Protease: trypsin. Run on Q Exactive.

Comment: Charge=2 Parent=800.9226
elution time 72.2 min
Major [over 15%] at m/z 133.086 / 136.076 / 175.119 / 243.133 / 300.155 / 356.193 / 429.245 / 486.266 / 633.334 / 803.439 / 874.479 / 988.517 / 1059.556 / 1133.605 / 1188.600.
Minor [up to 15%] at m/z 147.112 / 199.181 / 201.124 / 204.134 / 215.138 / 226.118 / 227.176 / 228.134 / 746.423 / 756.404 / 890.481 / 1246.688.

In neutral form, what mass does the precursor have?
1599.831 Da. Working: subtract the proton mass 1.00728 from the m/z, then multiply by 2.

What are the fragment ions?
300.16 = b3, 633.33 = y6, 486.27 = y5, 803.44 = y8, 1059.56 = y11, 1188.60 = y12, 988.52 = y10, 429.25 = y4, 874.48 = y9, 356.19 = int(NAGI), 243.13 = int(LE), 204.13 = y2, 199.18 = int(LL-CO), 147.11 = y1, 226.12 = int(PQ), 215.14 = int(LE-CO), 746.42 = y7, 227.18 = int(LL)

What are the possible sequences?
ADLLEANAGIFGPQGK
Probability correct: 0.99
Alternative assignments: none found